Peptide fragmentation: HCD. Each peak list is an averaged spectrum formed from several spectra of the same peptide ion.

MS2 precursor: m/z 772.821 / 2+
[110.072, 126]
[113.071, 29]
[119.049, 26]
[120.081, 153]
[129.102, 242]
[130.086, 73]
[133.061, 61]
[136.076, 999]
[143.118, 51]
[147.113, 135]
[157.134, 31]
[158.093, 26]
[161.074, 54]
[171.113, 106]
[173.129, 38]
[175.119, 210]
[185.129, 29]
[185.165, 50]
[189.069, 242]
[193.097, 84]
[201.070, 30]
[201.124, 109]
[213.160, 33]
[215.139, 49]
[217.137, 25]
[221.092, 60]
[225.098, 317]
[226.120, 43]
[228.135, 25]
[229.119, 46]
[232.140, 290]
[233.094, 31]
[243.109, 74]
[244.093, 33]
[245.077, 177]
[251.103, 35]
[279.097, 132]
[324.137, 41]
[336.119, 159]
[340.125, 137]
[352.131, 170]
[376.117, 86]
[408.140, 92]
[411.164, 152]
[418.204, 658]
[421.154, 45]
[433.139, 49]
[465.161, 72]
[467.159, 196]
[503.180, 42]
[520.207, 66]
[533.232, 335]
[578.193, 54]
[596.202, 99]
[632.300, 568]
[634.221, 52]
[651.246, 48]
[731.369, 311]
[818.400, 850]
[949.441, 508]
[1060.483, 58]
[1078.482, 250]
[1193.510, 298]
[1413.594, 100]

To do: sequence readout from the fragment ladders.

The neutral mass of the precursor (m/z 772.821, 2+) is 1543.627 Da.

y-ion series, C-terminus onward, starting at 19.018 (water plus a proton):
y1 175.119: +156.101 = R
y2 232.140: +57.021 = G
y 418.204: +186.064 = perhaps W, or A + D, or E + G (order unknown)
y 533.232: +115.028 = D
y 632.300: +99.068 = V
y 731.369: +99.069 = V
y 818.400: +87.031 = S
y 949.441: +131.041 = M
y 1078.482: +129.041 = E
y 1193.510: +115.028 = D
y 1413.594: +220.084 = perhaps G + Y (order unknown)
Gap from the last y ion to MH+: 131.04 = M

b series, N-terminal end first, starting from the mass of a proton (1.007):
b2 189.069: +188.062 = perhaps G + M, or S + T (order unknown)
b3 352.131: +163.062 = Y
b4 467.159: +115.028 = D
b5 596.202: +129.043 = E

b 189.069 plus y 1413.594 differs from the neutral mass plus two protons by 57.02 = G

Combined: MGYDEMSVVD[gap 186.064]GR. These steps give only the mass of each gap.

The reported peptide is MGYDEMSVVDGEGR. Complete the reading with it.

186.064 Da is GE, whose residues add up to 186.064.
The peptide's calculated mass is 1543.628 Da.

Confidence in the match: near certain
Peak assignments:
- Imm-Y, 136.08
- y8, 818.40
- y4, 418.20
- y6, 632.30
- y9, 949.44
- y5, 533.23
- y7, 731.37
- y11, 1193.51
- y2, 232.14
- y10, 1078.48
- b2, 189.07
- y1, 175.12
- b4, 467.16
- int DE, 245.08
- b3, 352.13
- int GYD, 336.12
- int YD, 279.10
- y13, 1413.59
- b5, 596.20
- int YDE, 408.14
- int DEM, 376.12
- int GY-CO, 193.10
- int GYDE, 465.16
- int GY, 221.09
- a2, 161.07
- b5-H2O, 578.19
- a3, 324.14
- int YD-CO, 251.10
- int GEG, 244.09
- y1-NH3, 158.09